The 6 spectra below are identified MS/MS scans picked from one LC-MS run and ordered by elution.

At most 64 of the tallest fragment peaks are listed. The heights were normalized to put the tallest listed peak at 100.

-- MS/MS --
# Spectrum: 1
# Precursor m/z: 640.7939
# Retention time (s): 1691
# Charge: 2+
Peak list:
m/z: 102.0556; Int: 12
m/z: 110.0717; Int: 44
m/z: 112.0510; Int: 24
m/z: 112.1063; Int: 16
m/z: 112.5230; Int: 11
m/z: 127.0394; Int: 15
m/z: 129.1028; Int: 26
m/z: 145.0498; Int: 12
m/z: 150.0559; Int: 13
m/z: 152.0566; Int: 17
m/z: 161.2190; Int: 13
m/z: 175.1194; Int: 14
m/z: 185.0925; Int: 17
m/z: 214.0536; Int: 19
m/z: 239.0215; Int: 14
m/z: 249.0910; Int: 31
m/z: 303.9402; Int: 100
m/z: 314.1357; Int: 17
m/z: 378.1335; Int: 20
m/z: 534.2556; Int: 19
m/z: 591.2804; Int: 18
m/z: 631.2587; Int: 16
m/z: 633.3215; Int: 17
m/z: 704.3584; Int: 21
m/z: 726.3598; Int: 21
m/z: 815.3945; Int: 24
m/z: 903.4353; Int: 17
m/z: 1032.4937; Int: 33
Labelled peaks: 534.26: y6, 633.32: y7, 704.36: y8, 1032.49: y11, 249.09: b2, 378.13: b3, 129.10: y1-H2O, 815.39: y9-NH3, 185.09: b2-CH4SO, 314.14: b3-CH4SO, 102.06: E immonium
Peptide: TM(+15.99)EAQAVGDASGK, 90%
Molecular formula: C50H85N15O22S
Taxon: Mus musculus

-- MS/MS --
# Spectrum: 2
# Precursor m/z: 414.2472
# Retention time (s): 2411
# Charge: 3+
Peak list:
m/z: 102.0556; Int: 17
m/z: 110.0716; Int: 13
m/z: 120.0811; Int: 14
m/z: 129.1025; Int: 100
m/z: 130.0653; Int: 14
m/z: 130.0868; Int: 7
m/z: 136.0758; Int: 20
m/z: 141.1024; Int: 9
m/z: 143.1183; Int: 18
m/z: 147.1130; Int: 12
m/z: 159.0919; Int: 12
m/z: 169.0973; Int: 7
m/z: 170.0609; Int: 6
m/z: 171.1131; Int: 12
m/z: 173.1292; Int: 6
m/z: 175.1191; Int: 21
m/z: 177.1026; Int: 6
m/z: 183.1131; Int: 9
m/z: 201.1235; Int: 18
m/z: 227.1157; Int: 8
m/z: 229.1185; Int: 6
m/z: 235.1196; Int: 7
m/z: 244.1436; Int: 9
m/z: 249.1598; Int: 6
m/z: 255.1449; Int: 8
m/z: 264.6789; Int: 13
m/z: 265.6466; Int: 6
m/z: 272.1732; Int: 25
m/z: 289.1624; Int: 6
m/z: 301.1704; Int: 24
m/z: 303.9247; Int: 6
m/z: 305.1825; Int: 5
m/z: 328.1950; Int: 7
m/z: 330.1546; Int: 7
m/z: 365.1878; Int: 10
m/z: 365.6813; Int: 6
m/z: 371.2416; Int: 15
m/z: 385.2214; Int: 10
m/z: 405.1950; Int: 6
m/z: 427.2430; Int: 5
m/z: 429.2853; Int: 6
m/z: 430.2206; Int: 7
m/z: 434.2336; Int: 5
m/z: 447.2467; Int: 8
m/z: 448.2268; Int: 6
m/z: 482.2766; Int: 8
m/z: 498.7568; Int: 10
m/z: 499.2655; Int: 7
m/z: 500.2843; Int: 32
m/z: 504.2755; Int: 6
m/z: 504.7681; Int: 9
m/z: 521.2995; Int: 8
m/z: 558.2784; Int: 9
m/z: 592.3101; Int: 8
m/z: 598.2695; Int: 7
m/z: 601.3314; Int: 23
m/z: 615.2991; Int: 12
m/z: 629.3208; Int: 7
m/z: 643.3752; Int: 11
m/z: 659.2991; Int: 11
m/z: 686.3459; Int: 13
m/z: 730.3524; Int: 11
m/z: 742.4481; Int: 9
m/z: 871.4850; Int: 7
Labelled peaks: 147.11: y1, 429.29: y4, 264.68: y5^2, 643.38: y6, 742.45: y7, 871.49: y8, 521.30: y10^2, 129.10: y1-H2O, 130.09: y1-NH3, 427.24: y8-H2O^2, 183.11: b2-NH3, 120.08: b3-H2O^2, 102.06: E immonium
Peptide: AKGLEVDVKGPK, 90%
Molecular formula: C55H97N15O17
Taxon: Mus musculus
Apparently also in the isolation window: SRWQGEEVPR, 3+, precursor 415.21. Ions: 175.12: y1, 272.17: y2, 371.24: y3, 430.22: b3, 500.28: y4, 558.28: b4, 615.30: b5, 629.32: y5, 686.35: y6

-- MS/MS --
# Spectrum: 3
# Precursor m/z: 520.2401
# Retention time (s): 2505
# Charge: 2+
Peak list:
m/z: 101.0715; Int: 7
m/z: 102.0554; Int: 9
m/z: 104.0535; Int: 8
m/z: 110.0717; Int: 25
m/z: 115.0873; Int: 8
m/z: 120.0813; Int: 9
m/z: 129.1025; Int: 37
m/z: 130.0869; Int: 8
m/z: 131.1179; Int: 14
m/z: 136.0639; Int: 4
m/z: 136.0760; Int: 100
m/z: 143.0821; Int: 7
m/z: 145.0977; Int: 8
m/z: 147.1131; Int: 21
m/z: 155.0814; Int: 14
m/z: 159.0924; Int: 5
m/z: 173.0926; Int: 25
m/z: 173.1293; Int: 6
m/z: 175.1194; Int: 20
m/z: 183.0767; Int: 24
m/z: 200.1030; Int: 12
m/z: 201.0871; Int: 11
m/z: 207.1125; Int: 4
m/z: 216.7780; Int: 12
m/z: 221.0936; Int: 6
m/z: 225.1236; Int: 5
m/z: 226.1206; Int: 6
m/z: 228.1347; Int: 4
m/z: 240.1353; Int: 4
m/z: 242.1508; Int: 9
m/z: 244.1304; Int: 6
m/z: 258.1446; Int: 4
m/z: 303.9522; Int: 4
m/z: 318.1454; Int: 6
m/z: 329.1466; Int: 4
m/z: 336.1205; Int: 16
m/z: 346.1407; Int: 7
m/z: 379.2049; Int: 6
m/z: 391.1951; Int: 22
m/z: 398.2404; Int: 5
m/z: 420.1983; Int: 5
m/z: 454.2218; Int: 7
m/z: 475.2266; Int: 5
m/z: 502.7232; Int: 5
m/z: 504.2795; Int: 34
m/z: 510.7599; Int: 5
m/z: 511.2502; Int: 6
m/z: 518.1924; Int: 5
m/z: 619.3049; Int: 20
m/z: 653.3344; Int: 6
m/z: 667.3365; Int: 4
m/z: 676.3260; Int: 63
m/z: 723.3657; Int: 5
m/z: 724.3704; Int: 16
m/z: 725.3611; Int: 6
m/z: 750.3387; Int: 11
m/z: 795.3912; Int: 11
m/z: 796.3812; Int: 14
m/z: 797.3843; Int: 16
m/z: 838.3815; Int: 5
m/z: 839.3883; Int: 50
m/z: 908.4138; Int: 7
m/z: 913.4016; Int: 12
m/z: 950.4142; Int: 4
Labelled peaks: 175.12: y1, 391.20: y3, 504.28: y4, 619.30: y5, 676.33: y6, 839.39: y7, 420.20: y7^2, 201.09: b2, 244.13: y4-NH3^2, 183.08: b2-H2O, 346.14: b3-H2O, 518.19: b5-H2O, 102.06: a1, 173.09: a2, 221.09: int(YG), 336.12: int(YGD), 136.08: Y immonium
Peptide: EAYGDLSER, 99%
Molecular formula: C43H66N12O18
Taxon: Mus musculus

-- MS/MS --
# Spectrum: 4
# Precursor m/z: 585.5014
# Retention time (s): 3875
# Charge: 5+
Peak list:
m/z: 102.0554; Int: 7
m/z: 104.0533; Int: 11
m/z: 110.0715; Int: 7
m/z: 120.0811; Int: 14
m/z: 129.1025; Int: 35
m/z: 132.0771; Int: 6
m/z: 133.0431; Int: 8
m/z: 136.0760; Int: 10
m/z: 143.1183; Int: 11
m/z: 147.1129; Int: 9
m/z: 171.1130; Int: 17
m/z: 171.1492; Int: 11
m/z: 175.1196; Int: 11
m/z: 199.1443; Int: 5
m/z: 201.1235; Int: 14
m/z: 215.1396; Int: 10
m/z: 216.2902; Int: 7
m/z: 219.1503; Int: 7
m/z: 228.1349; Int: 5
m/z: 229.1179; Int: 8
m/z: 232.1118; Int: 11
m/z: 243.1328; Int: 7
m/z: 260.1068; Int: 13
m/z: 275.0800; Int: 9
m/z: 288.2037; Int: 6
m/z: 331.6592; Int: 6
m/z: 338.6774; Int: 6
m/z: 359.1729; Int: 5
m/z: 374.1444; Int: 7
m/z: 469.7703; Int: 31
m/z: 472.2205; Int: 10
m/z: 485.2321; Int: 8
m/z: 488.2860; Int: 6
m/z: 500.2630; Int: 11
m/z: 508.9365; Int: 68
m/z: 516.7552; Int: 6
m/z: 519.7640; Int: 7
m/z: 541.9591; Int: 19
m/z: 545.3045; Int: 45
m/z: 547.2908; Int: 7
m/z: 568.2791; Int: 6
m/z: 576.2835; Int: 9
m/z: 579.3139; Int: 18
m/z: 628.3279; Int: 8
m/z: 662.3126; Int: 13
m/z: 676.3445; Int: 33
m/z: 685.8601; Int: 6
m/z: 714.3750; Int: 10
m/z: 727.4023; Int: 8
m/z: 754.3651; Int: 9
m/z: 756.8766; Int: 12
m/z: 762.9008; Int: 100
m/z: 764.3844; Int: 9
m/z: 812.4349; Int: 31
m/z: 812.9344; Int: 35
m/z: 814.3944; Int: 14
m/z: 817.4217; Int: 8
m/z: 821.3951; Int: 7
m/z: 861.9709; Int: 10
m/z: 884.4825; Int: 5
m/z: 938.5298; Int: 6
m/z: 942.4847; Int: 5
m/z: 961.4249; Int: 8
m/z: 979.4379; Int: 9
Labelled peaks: 175.12: y1, 727.40: y5, 685.86: y11^2, 714.38: y12^2, 762.90: y13^2, 508.94: y13^3, 812.43: y14^2, 541.96: y14^3, 861.97: y15^2, 628.33: y16^3, 171.11: b2, 485.23: b5, 814.39: b8, 568.28: b6-H2O, 143.12: a2, 359.17: int(C(+57.02)VV), 102.06: E immonium, 110.07: H immonium, 133.04: C(cam) immonium, 812.93: y14^2+i
Peptide: VAEGQTLDLNC(+57.02)VVPGHAHAQVTWHKR, 90%
Molecular formula: C127H199N41O37S
Taxon: Mus musculus

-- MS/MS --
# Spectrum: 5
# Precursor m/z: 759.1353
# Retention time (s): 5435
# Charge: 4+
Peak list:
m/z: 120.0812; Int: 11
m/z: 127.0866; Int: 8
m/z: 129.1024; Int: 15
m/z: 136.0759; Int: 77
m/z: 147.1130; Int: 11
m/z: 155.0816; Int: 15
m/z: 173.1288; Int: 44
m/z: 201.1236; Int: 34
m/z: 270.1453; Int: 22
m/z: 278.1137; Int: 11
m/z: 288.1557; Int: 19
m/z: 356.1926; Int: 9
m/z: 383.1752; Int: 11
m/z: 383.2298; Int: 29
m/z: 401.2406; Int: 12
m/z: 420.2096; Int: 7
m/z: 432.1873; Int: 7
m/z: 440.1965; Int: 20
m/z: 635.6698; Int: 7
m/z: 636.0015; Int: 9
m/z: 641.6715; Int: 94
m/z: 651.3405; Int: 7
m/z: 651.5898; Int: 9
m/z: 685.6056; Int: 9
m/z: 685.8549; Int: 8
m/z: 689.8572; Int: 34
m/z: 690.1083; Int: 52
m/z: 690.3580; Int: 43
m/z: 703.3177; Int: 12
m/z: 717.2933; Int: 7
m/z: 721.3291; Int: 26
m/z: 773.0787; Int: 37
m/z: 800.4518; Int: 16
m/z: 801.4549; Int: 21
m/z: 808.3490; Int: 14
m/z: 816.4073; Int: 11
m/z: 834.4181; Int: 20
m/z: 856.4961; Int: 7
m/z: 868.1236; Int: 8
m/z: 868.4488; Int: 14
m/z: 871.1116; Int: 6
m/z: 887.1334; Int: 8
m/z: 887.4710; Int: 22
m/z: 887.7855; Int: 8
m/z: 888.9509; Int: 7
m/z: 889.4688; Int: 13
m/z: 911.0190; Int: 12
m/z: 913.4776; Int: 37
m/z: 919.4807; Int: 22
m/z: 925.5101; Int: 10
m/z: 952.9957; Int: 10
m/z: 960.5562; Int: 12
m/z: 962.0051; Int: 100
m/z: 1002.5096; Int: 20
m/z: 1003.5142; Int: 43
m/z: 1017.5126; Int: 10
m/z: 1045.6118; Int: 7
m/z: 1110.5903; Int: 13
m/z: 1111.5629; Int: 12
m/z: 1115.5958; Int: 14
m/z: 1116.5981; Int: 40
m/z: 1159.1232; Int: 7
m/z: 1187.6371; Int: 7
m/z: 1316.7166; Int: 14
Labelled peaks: 147.11: y1, 913.48: y15^2, 962.01: y16^2, 641.67: y16^3, 1110.59: y19^2, 1159.12: y20^2, 773.08: y20^3, 1187.64: y21^2, 868.12: y23^3, 887.13: y24^3, 919.48: y25^3, 689.86: y25^4, 278.11: b3, 432.19: b5, 717.29: b8, 129.10: y1-H2O, 953.00: y16-H2O^2, 383.18: int(PGPM), 440.20: int(PGPMG), 120.08: F immonium, 136.08: Y immonium, 690.11: y25^4+i, 690.36: y25^4+2i, 887.47: y24^3+i
Peptide: GGYPGPMGPPSIPPSFRPEDELEHLTKK, 90%
Molecular formula: C137H209N35O41S
Taxon: Mus musculus
Apparently also in the isolation window: SISIIDSPGILSGEK, 2+, precursor 758.42. Ions: 201.12: b2, 288.16: b3, 401.24: b4, 420.21: y4, 800.45: y8, 1002.51: y10, 1115.60: y11

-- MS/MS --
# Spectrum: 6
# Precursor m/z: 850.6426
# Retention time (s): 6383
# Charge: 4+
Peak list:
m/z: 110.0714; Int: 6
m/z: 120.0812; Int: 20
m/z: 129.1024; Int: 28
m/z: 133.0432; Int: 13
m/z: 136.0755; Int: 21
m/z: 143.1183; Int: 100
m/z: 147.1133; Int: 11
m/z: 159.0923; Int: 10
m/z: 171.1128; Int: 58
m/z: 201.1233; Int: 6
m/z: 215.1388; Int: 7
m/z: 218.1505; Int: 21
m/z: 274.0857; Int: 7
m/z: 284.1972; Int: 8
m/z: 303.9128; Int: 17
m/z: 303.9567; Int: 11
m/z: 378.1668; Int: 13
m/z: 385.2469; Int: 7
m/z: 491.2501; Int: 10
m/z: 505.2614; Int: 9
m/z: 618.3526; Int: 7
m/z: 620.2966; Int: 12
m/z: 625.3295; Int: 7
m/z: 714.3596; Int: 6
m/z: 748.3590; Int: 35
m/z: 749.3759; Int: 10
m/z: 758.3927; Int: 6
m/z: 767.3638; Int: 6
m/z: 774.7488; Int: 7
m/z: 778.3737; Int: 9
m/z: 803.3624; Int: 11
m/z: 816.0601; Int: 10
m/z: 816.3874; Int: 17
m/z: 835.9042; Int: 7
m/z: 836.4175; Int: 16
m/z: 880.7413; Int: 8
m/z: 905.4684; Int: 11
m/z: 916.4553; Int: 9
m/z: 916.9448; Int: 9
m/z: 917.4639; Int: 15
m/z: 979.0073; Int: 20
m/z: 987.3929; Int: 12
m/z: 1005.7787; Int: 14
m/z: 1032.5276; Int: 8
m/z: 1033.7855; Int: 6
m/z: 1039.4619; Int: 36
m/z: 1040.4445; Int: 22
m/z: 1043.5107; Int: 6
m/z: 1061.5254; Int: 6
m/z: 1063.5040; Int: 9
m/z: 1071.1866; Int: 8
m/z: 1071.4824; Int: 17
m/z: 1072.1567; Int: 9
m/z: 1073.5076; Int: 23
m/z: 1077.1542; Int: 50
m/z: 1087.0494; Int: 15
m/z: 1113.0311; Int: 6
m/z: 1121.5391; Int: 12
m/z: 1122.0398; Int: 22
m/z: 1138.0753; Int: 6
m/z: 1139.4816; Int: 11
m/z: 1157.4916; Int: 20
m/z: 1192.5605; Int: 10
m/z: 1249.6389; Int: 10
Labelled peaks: 147.11: y1, 218.15: y2, 505.26: y5, 618.35: y6, 749.38: y7, 836.42: y8, 1121.54: y11, 1249.64: y12, 625.33: y12^2, 916.94: y16^2, 1073.51: y19^2, 1122.04: y20^2, 748.36: y20^3, 1005.78: y27^3, 1039.46: y28^3, 1077.15: y29^3, 171.11: b2, 284.20: b3, 385.25: b4, 1157.49: b11, 129.10: y1-H2O, 201.12: y2-NH3, 1113.03: y20-H2O^2, 1139.48: b11-H2O, 143.12: a2, 215.14: int(LT), 110.07: H immonium, 120.08: F immonium, 133.04: C(cam) immonium, 136.08: Y immonium, 159.09: W immonium
Peptide: AVLTC(+57.02)SEHDGSPPSEYSWFKDGISMLTADAK, 90%
Molecular formula: C148H223N37O51S2
Taxon: Mus musculus

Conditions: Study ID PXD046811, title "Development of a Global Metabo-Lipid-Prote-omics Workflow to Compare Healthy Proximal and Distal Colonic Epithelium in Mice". This one is from Mus musculus. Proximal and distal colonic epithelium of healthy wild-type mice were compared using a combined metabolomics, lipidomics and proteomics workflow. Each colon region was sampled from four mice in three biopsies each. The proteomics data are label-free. Sample details: genotype: wild type; health: healthy. Proteolytic enzyme: trypsin. Note that the data were acquired on Q Exactive HF-X with HCD fragmentation.